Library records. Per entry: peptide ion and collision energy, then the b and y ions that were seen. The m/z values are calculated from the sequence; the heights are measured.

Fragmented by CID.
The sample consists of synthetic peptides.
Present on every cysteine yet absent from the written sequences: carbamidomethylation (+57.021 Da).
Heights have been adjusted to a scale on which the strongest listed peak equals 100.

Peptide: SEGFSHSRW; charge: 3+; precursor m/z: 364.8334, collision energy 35
205.097 | 2 [y1]
217.082 | 69 [b2]
274.103 | 2 [b3]
293.148 | 6 [y4^2+]
323.135 | 2 [b6^2+]
336.664 | 18 [y5^2+]
410.198 | 9 [y6^2+]
421.172 | 2 [b4]
438.709 | 100 [y7^2+]
444.702 | 1 [b8^2+]
448.230 | 8 [y3]
503.230 | 38 [y8^2+]
508.204 | 2 [b5]
585.289 | 2 [y4]
672.321 | 4 [y5]

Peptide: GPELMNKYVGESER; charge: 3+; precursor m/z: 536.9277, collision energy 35
175.119 | 2 [y1]
284.124 | 5 [b3]
289.132 | 2 [y5^2+]
304.162 | 1 [y2]
338.667 | 9 [y6^2+]
385.697 | 1 [b7^2+]
391.194 | 11 [y3]
397.208 | 9 [b4]
420.198 | 8 [y7^2+]
467.229 | 7 [b8^2+]
484.246 | 3 [y8^2+]
516.763 | 35 [b9^2+]
520.236 | 14 [y4]
528.249 | 36 [b5]
545.273 | 2 [b10^2+]
577.258 | 100 [y5]
606.788 | 19 [y10^2+]
609.795 | 4 [b11^2+]
653.311 | 2 [b12^2+]
663.330 | 14 [y11^2+]
676.326 | 16 [y6]
717.832 | 3 [b13^2+]
727.851 | 7 [y12^2+]
770.387 | 7 [b7]
776.377 | 1 [y13^2+]
839.389 | 4 [y7]
933.450 | 6 [b8]

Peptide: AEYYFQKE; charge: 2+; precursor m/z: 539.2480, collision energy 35
201.087 | 35 [b2]
276.155 | 22 [y2]
364.150 | 25 [b3]
404.214 | 15 [y3]
439.208 | 25 [y6^2+]
465.721 | 11 [b7^2+]
503.729 | 3 [y7^2+]
527.214 | 17 [b4]
551.282 | 37 [y4]
674.282 | 11 [b5]
714.346 | 46 [y5]
802.341 | 25 [b6]
877.409 | 100 [y6]
930.436 | 20 [b7]

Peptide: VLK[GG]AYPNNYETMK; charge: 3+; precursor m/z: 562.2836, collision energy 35
213.160 | 8 [b2]
336.157 | 1 [y5^2+]
345.203 | 5 [b5^2+]
379.201 | 4 [y3]
393.179 | 5 [y6^2+]
450.751 | 7 [b7^2+]
455.298 | 8 [b3]
498.726 | 100 [y8^2+]
508.244 | 17 [y4]
526.335 | 8 [b4]
580.258 | 10 [y9^2+]
589.304 | 4 [b9^2+]
615.777 | 8 [y10^2+]
653.825 | 1 [b10^2+]
671.307 | 14 [y5]
689.398 | 39 [b5]
704.349 | 2 [b11^2+]
736.846 | 56 [y11^2+]
769.869 | 2 [b12^2+]
785.350 | 15 [y6]
786.451 | 8 [b6]
793.388 | 6 [y12^2+]
899.393 | 4 [y7]
900.494 | 3 [b7]
996.445 | 6 [y8]

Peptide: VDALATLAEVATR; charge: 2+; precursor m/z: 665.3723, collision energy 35
215.103 | 4 [b2]
276.167 | 29 [y2]
286.140 | 11 [b3]
347.204 | 23 [y3]
399.224 | 11 [b4]
446.272 | 25 [y4]
470.261 | 18 [b5]
558.325 | 8 [y11^2+]
571.309 | 10 [b6]
575.315 | 100 [y5]
615.838 | 4 [y12^2+]
646.352 | 87 [y6]
684.393 | 31 [b7]
755.430 | 22 [b8]
759.436 | 38 [y7]
860.484 | 73 [y8]
884.472 | 16 [b9]
931.521 | 50 [y9]
983.541 | 20 [b10]
1044.605 | 6 [y10]
1054.578 | 31 [b11]
1115.642 | 5 [y11]
1155.626 | 5 [b12]